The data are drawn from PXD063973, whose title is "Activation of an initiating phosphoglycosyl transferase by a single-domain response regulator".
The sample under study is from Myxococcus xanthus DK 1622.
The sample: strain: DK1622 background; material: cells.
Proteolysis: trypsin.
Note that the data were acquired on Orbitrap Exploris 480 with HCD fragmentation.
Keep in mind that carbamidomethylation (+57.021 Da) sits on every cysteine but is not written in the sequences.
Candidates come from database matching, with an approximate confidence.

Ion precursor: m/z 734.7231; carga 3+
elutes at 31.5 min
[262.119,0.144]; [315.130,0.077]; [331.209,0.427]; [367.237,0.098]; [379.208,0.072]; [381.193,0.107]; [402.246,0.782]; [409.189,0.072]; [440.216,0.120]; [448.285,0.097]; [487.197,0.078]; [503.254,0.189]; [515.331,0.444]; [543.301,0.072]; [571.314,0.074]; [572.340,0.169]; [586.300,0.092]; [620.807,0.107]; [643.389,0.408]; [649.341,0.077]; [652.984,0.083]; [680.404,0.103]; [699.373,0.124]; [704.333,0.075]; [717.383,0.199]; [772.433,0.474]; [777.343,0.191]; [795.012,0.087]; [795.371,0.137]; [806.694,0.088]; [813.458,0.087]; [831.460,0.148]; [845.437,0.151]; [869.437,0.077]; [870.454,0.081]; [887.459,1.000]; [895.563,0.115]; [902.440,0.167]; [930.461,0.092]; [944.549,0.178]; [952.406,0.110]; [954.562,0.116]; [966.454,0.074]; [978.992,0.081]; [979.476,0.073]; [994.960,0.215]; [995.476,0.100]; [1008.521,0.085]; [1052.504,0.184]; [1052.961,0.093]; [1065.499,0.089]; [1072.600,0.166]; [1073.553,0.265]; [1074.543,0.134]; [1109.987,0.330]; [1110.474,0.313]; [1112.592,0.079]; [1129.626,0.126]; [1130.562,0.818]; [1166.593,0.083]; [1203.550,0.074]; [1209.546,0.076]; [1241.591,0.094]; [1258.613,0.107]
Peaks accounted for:
331.209  y3 +GVR
402.246  y4 +A
515.331  y5 +I
643.389  y6 +Q
772.433  y7 +E
887.459  y8 +D
1130.562  y10 +GW
1258.613  y11 +Q
831.460  b7
944.549  b8 +L
1072.600  b9 +Q
1129.626  b10 +G
1241.591  y11-NH3
620.807  y11-H2O(2+)
930.461  y16-H2O(2+)
978.992  y17-H2O(2+)
979.476  y17-NH3(2+)
813.458  b7-H2O
1112.592  b10-NH3
487.197  int. QGWD
503.254  int. PIYE
717.383  int. PIYETL
Peptide call: VKPIYETLQGWDEQIAGVR 99%
Mods: none
Formula: C100H156N26O30
Calculated monoisotopic mass: 2201.1481 Da
Share of listed intensity explained: 55%
Bonds covered: 10 of 18
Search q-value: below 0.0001
Organism: Myxococcus xanthus
Precursor neutral mass: 2201.147 Da